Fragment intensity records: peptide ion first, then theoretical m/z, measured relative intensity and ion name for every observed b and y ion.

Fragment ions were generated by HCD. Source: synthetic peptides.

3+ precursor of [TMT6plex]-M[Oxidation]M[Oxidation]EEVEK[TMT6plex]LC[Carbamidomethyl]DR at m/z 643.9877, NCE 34
175.1190 999 y1
290.1459 51 y2
377.2056 68 b1
450.1765 34 y3
460.7629 339 y5^2+
524.2410 17 b2
525.2842 102 y6^2+
563.2606 68 y4
574.8184 474 y7^2+
639.3397 491 y8^2+
653.2836 34 b3
684.3512 102 b7^2+
703.8610 85 y9^2+
740.8932 51 b8^2+
777.3787 85 y10^2+
782.3262 51 b4
878.4220 169 b10^2+

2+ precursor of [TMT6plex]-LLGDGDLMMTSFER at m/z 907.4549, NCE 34
175.1190 559 y1
304.1616 40 y2
343.2543 999 b1
451.2299 50 y3
456.3383 460 b2
513.3598 100 b3
538.2620 70 y4
628.3867 669 b4
639.3097 70 y5
685.4082 30 b5
770.3502 70 y6
800.4351 470 b6
901.3906 60 y7
913.5192 230 b7
1014.4747 410 y8
1044.5597 180 b8
1129.5016 20 y9
1175.6002 70 b9
1186.5231 390 y10
1276.6478 30 b10
1301.5500 40 y11
1358.5715 180 y12
1363.6799 20 b11
1471.6555 180 y13
1510.7483 10 b12
1639.7909 40 b13

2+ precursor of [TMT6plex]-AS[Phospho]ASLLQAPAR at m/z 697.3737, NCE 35
175.1190 999 y1
246.1561 80 y2
301.2073 729 b1
343.2088 500 y3
414.2459 350 y4
468.2057 150 b2
542.3045 290 y5
655.3886 340 y6
739.3589 180 b5
768.4727 230 y7
852.4429 160 b6
855.5047 430 y8
926.5418 779 y9
980.5015 180 b7
1051.5387 150 b8

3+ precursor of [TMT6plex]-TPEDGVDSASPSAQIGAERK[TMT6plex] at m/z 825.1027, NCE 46
266.6920 70 y2^2+
331.2179 999 b1
376.2757 559 y1
395.2426 30 y5^2+
532.3768 150 y2
551.3325 30 y8^2+
557.3132 210 b3
643.3749 140 y10^2+
672.3402 500 b4
686.8909 40 y11^2+
729.3616 609 b5
732.4565 30 y4
789.4780 170 y5
828.4301 110 b6
902.5621 80 y6
943.4570 200 b7
1030.6206 30 y7
1101.5261 50 b9
1188.6898 40 y9
1285.7426 150 y10
1372.7745 60 y11
1530.8438 30 y13

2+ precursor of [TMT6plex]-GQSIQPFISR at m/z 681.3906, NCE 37
175.1190 699 y1
262.1510 110 y2
287.1917 160 b1
375.2350 50 y3
415.2502 180 b2
502.2823 340 b3
522.3035 20 y4
615.3663 480 b4
619.3562 310 y5
743.4249 999 b5
747.4148 100 y6
840.4777 40 b6
860.4988 80 y7
947.5309 170 y8
987.5461 230 b7
1075.5895 110 y9
1100.6301 60 b8

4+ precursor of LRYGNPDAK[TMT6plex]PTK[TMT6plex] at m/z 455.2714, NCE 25
270.1924 30 b2
287.6917 559 y3^2+
302.6637 40 b5^2+
351.1901 50 b6^2+
376.2757 200 y1
405.5885 260 y7^3+
408.7036 130 b7^2+
444.2221 90 b8^2+
466.3207 260 y4^2+
477.3234 170 y2
490.2773 80 b4
501.8392 579 y5^2+
559.3527 170 y6^2+
574.3762 999 y3
604.3202 859 b5
607.8791 100 y7^2+
622.8511 470 b9^2+
816.3999 60 b7
887.4370 20 b8

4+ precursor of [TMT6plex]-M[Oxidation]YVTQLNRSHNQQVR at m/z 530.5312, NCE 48
175.1190 999 y1
274.1874 110 y2
377.2056 759 b1
391.2068 40 y6^2+
402.2459 110 y3
530.3045 180 y4
540.2689 440 b2
569.7949 100 y9^2+
626.3395 140 b8^2+
639.3373 70 b3
644.3475 230 y5
690.3661 80 y11^2+
740.8900 80 y12^2+
781.4064 90 y6
790.4242 80 y13^2+
868.4384 90 y7

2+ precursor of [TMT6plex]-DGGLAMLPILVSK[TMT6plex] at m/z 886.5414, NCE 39
345.1971 340 b1
376.2757 450 y1
402.2186 120 b2
443.3022 10 y6^2+
459.2401 320 b3
463.3078 869 y2
562.3762 420 y3
572.3242 500 b4
643.3613 879 b5
675.4603 290 y4
774.4017 999 b6
788.5443 40 y5
885.5970 839 y6
887.4858 769 b7
984.5386 40 b8
998.6812 130 y7
1097.6227 110 b9
1129.7217 70 y8
1200.7588 60 y9
1210.7067 70 b10
1309.7751 40 b11
1427.8857 20 y12

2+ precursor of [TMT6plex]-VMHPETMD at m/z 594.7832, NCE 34
265.0853 50 y2
329.2386 140 b1
347.6990 30 b4^2+
366.1329 60 y3
412.2203 529 b5^2+
460.2791 430 b2
462.7442 310 b6^2+
528.2644 40 b7^2+
592.2283 140 y5
597.3380 999 b3
823.4333 50 b5

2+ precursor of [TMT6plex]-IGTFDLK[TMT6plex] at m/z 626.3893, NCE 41
343.2543 410 b1
376.2757 539 y1
400.2757 220 b2
489.3598 999 y2
501.3234 270 b3
604.3867 260 y3
648.3918 90 b4
751.4551 140 y4
763.4188 889 b5
852.5028 70 y5
876.5028 90 b6
909.5243 420 y6